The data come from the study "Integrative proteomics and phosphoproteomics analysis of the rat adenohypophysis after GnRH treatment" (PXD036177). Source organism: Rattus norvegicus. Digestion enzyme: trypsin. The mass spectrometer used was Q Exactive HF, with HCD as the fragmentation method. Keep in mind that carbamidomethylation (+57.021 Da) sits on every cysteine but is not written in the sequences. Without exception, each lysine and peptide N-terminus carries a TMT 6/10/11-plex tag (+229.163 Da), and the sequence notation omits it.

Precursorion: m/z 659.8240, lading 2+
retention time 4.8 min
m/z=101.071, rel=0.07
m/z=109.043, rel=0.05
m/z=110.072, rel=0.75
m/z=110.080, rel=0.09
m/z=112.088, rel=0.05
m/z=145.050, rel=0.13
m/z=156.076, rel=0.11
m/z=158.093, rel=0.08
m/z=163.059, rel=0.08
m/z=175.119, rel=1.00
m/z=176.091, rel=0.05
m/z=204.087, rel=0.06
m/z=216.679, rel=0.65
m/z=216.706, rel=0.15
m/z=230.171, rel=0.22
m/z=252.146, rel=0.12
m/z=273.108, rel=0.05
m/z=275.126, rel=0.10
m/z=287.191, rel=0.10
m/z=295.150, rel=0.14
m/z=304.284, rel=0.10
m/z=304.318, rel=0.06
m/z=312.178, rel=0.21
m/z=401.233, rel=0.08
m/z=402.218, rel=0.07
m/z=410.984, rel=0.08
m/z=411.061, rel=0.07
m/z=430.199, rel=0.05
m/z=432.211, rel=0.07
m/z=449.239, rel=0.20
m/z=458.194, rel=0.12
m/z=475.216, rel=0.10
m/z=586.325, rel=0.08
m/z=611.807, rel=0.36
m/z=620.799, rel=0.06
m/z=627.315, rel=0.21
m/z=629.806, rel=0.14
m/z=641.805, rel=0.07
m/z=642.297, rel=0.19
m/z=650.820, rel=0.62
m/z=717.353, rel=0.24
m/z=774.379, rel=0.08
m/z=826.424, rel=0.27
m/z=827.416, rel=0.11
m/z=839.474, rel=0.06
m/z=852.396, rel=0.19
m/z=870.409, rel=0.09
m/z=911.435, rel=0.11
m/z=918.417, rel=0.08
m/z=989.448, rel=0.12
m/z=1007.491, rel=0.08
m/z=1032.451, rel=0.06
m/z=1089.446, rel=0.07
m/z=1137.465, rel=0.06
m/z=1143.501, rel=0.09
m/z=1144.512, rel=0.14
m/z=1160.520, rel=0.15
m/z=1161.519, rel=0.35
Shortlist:
#1 GNAGGM(ox)HHHR (98%)
Modifications: oxidation on M6
Molecular formula: C50[13C]4H84N21[15N]O15S
Monoisotopic mass: 1317.6312 Da
Matched intensity: 47%
Bonds covered: 6 of 9
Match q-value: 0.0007
Measured neutral mass: 1317.633 Da
Stretches of unproven order: A3-G5, M6-H7
Ion assignments: imm H 110.072, imm R-17 112.088, y1-17 158.093, y1 175.119, whole tag 230.171, internal-HH 275.126, b1 287.191, y2-17 295.150, y2 312.178, b2 401.233, y3-17 432.211, y3 449.239, b5 586.325, parent-18^2 650.820, b7-18 852.396, b7 870.409, y8 918.417, b8-18 989.448, y9 1032.451, b9 1144.512